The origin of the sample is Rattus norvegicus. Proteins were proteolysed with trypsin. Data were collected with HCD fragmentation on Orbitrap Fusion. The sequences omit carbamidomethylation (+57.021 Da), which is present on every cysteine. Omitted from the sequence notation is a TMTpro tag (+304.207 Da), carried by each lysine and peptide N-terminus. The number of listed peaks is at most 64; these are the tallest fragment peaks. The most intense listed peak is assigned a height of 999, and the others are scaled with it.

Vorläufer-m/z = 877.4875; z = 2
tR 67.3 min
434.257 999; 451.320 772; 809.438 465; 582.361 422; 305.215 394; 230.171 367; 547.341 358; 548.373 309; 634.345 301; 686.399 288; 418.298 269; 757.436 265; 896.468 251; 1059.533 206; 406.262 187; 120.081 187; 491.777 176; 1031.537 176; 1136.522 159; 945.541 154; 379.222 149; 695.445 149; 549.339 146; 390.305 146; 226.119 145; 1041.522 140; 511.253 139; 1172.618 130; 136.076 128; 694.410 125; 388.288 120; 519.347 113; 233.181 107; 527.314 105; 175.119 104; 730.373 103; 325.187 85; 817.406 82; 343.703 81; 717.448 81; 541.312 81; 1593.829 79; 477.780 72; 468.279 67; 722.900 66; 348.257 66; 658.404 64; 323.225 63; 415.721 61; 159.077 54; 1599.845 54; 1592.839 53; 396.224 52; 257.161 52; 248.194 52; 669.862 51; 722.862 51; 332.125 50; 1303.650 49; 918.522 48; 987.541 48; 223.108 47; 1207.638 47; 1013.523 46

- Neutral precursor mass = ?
  Evaluating 2 × (m/z − 1.00728) gives 1752.960 Da.

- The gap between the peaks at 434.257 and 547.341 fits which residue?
  The peaks are 113.084 apart, matching leucine or isoleucine (L/I) with residue mass 113.084.

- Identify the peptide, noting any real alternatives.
  EIFDSYIMK
Estimated confidence: secure, 99%
Other candidates: none in contention

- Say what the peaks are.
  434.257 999 b1; 451.320 772 y1; 809.438 465 b4; 582.361 422 y2; 305.215 394 tag ion; 230.171 367 ?; 547.341 358 b2; 548.373 309 ?; 634.345 301 ?; 686.399 288 ?; 418.298 269 ?; 757.436 265 ?; 896.468 251 b5; 1059.533 206 b6; 406.262 187 a1; 120.081 187 immonium F; 491.777 176 ?; 1031.537 176 a6; 1136.522 159 ?; 945.541 154 y5; 379.222 149 ?; 695.445 149 y3; 549.339 146 ?; 390.305 146 ?; 226.119 145 ?; 1041.522 140 b6-H2O; 511.253 139 ?; 1172.618 130 b7; 136.076 128 immonium Y; 694.410 125 b3; 388.288 120 ?; 519.347 113 a2; 233.181 107 ?; 527.314 105 ?; 175.119 104 ?; 730.373 103 ?; 325.187 85 ?; 817.406 82 ?; 343.703 81 ?; 717.448 81 ?; 541.312 81 ?; 1593.829 79 ?; 477.780 72 ?; 468.279 67 ?; 722.900 66 ?; 348.257 66 ?; 658.404 64 ?; 323.225 63 ?; 415.721 61 ?; 159.077 54 ?; 1599.845 54 ?; 1592.839 53 ?; 396.224 52 ?; 257.161 52 ?; 248.194 52 ?; 669.862 51 ?; 722.862 51 ?; 332.125 50 ?; 1303.650 49 b8; 918.522 48 ?; 987.541 48 ?; 223.108 47 ?; 1207.638 47 y7; 1013.523 46 ?

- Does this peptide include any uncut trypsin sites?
  There are none.

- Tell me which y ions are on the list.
  y1, y2, y3, y5 and y7.

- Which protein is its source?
  Beta-adrenergic receptor kinase 1 (Grk2, P26817), residues 107 to 115.